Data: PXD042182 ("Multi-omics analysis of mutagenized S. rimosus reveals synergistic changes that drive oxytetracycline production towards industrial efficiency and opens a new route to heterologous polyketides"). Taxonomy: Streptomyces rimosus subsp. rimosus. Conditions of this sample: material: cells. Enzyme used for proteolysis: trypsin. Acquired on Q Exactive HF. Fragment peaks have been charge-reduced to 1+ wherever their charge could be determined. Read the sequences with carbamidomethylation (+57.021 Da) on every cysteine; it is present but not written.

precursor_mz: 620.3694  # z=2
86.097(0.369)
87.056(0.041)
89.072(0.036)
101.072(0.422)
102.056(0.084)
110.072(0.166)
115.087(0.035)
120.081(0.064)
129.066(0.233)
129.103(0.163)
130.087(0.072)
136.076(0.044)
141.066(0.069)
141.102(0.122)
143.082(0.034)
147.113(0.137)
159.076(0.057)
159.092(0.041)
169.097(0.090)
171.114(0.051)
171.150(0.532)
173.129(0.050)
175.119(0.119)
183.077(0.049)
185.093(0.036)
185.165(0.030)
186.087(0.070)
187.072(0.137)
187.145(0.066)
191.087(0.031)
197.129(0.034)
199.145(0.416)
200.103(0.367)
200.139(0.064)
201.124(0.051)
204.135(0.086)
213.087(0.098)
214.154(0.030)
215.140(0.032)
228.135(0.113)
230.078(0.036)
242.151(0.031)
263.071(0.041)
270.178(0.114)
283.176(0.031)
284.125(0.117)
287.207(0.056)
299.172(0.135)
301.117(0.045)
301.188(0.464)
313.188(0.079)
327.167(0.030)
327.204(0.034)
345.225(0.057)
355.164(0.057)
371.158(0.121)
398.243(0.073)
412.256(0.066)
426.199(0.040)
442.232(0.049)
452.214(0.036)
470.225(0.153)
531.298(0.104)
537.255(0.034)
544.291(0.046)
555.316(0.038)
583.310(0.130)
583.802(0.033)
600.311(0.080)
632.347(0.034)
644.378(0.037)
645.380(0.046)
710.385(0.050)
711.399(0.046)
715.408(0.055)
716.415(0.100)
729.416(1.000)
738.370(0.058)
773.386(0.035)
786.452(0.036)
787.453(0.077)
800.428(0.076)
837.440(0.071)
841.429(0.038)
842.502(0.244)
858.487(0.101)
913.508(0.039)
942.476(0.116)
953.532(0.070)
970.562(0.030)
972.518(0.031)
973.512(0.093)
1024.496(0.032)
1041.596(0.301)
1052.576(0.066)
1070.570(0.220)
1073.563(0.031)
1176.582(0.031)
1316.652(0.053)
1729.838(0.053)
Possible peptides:
1) VVAQLPTGDVIK, 90%
PTMs: none; Calculated monoisotopic mass: 1238.7234 Da; Precursor mass error: +0.7 ppm; Bonds covered: 5 of 11; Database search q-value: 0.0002; From protein: Arginine--tRNA ligase (argS3, A0ABY3Z4H3); Protein positions: 64-75; Species: Streptomyces rimosus; Measured neutral mass: 1238.724 Da; Order not shown by the fragments: P6-I11
Fragment annotation: 86.097 (immonium L/I) | 101.072 (immonium Q) | 129.103 (y1-H2O) | 130.087 (y1-NH3) | 147.113 (y1) | 171.150 (a2) | 199.145 (b2) | 270.178 (b3) | 299.172 (internal VAQ) | 313.188 (internal AQL) | 371.158 (internal PTGD) | 398.243 (b4) | 412.256 (internal VAQL) | 470.225 (internal PTGDV) | 583.310 (internal PTGDVI) | 711.399 (y7-H2O) | 729.416 (y7) | 842.502 (y8) | 953.532 (y9-NH3) | 970.562 (y9) | 1041.596 (y10)